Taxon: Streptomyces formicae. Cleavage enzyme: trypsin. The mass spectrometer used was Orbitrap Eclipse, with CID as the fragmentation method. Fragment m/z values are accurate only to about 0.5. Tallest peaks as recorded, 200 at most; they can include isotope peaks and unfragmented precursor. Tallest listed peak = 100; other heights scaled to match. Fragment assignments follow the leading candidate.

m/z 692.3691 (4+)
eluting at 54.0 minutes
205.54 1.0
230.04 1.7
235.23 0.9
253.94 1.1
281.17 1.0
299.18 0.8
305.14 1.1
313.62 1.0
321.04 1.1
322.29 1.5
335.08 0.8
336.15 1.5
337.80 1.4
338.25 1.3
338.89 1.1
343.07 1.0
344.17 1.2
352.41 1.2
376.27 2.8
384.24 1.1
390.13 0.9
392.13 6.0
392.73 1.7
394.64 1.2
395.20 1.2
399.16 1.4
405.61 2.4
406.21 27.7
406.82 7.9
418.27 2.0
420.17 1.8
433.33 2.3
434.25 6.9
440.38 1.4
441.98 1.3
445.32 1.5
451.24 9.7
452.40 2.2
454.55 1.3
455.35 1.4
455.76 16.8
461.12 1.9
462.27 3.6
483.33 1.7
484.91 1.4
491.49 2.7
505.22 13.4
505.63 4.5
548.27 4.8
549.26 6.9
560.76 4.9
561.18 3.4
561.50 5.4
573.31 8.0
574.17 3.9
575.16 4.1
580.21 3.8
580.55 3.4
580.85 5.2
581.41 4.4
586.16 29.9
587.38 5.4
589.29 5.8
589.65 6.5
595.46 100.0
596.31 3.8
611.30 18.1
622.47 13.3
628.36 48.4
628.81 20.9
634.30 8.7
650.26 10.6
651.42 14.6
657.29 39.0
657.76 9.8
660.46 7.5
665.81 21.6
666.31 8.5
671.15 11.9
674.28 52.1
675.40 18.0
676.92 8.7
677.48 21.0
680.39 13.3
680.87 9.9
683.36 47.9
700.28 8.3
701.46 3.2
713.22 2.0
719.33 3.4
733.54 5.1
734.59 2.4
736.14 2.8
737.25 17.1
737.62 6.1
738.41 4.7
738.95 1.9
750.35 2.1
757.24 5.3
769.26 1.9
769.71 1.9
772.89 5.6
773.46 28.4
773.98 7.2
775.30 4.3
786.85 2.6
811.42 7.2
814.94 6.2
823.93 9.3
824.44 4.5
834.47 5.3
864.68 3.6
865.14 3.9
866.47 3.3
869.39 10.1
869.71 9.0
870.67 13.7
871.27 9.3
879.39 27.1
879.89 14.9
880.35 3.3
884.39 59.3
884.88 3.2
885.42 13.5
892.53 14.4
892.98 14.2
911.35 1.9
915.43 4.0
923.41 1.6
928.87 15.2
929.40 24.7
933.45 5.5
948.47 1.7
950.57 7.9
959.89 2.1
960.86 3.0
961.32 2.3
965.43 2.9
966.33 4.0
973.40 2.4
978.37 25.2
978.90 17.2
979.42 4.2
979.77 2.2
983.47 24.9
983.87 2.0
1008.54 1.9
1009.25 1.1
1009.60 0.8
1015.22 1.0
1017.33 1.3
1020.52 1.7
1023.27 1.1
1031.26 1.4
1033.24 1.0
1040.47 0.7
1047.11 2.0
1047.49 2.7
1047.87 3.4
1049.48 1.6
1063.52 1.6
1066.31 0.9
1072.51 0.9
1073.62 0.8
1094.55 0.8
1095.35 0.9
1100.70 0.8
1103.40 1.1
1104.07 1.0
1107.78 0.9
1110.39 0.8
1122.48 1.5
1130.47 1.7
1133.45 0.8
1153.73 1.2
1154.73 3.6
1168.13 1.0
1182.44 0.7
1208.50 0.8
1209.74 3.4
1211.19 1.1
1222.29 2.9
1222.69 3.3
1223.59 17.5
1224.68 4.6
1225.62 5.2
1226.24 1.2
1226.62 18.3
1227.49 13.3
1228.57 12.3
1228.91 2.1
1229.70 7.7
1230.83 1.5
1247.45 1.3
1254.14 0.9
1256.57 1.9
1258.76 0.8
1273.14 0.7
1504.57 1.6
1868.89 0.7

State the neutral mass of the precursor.
Neutral mass = 4 × (m/z − 1.00728) = 2765.447 Da.

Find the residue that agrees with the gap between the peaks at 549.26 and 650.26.
Here the gap is 101.00, a match for threonine (T) with its residue mass of 101.05.

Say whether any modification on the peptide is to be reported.
Yes, it has a TMTpro tag on the N-terminus.

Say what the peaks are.
595.46 b14+++ | 884.39 y8 | 674.28 b4 | 628.36 b15+++ | 657.29 b4-NH3 | 773.46 b12++ | 406.21 b5++ | 879.39 y16++ | 978.37 y18++ | 983.47 y9 | 929.40 y17++ | 677.48 b16+++ | 611.30 y11++ | 675.40 b4 M+1 | 1223.59 b21-NH3++ or b21-H2O++ | 737.25 y7 | 455.76 b6++ | 892.98 b14++ | 505.22 b7++ | 680.39 b10++ | 650.26 y6 | 451.24 y12+++ | 823.93 b13++ | 811.42 b5 | 549.26 y5 | 560.76 y10++ | 462.27 y4 | 719.33 y7-H2O | 965.43 y9-H2O | 433.33 b2

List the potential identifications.
[TMTpro]-GAQLHVVPRPGETHVFSTSTGER [very high]

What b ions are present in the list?
b2, b4, b5, b6, b7, b10, b12, b13, b14, b15 and b16.